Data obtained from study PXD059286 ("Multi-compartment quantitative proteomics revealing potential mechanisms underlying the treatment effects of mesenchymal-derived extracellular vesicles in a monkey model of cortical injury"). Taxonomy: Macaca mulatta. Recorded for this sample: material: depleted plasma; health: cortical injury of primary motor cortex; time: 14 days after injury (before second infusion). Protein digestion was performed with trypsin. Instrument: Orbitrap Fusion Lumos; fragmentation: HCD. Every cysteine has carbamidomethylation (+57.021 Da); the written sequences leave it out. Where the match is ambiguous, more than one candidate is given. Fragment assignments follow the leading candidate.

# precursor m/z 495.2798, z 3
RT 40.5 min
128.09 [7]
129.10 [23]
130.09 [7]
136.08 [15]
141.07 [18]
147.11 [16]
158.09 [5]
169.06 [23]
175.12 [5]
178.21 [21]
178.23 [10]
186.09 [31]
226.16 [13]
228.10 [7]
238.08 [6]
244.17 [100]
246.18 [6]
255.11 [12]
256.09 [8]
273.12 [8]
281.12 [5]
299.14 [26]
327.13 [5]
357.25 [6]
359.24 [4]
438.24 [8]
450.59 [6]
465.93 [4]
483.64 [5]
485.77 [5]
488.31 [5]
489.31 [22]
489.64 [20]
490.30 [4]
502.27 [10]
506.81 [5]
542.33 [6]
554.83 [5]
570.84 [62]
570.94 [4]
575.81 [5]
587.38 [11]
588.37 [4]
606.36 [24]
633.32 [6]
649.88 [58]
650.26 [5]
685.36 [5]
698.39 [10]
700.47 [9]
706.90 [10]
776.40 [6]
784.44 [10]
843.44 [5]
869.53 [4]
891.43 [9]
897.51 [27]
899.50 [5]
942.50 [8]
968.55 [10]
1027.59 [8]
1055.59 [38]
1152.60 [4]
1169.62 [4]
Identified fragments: 129.10 is y1-H2O | 130.09 is y1-NH3 | 147.11 is y1 | 158.09 is a2 | 169.06 is b2-NH3 | 186.09 is b2 | 226.16 is y2-H2O | 244.17 is y2 | 255.11 is b3-H2O | 256.09 is b3-NH3 | 273.12 is b3 | 327.13 is b4-NH3 | 357.25 is y3 | 506.81 is y9²⁺ | 542.33 is y10²⁺ | 570.84 is y11²⁺ | 606.36 is y12²⁺ | 649.88 is y13²⁺ | 698.39 is y14-NH3²⁺ | 706.90 is y14²⁺
Rank 1: ANSAGATRAVEVLPK
Confidence in the match: high, 99%
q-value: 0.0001; Precursor neutral mass: 1482.818 Da